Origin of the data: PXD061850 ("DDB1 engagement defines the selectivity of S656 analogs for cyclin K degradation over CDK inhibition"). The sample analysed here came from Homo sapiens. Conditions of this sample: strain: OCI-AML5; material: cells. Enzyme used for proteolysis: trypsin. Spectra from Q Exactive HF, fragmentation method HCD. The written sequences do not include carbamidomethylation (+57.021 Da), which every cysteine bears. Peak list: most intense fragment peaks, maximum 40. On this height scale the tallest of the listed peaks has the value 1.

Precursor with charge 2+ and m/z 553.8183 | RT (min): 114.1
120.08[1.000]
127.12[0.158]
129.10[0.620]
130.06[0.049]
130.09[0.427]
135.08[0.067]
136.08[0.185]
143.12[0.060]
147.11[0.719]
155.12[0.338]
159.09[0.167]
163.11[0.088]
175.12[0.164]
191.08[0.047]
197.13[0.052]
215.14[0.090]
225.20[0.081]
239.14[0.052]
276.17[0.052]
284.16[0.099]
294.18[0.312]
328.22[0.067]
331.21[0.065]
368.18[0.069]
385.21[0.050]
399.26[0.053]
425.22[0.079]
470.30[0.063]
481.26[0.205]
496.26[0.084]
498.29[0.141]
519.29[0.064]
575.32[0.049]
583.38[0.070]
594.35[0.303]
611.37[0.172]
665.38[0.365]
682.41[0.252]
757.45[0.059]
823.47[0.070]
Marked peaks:
147.11  y1+ +K
294.18  y2+ +F
425.22  y3+ +M
496.26  y4+ +A
823.47  y7+ +TLL
155.12  b1+ +(+26)-K
284.16  b2+ +E
385.21  b3+ +T
498.29  b4+ +L
611.37  b5+ +L
682.41  b6+ +A
129.10  y1-H2O+
130.09  y1-NH3+
276.17  y2-H2O+
368.18  b3-NH3+
481.26  b4-NH3+
594.35  b5-NH3+
665.38  b6-NH3+
127.12  a1+
470.30  a4+
583.38  a5+
197.13  int TL-H2O
215.14  int TL
328.22  int TLL
399.26  int TLLA
120.08  imm. F
Peptide: (+26)-KETLLAMFK, 0.90
Modified residues: an acetaldehyde adduct on the N-terminus
Monoisotopic mass: 1105.6206 Da
Mass error: +1.3 ppm
Matched intensity: 83%
Cleavages seen: 8 of 8
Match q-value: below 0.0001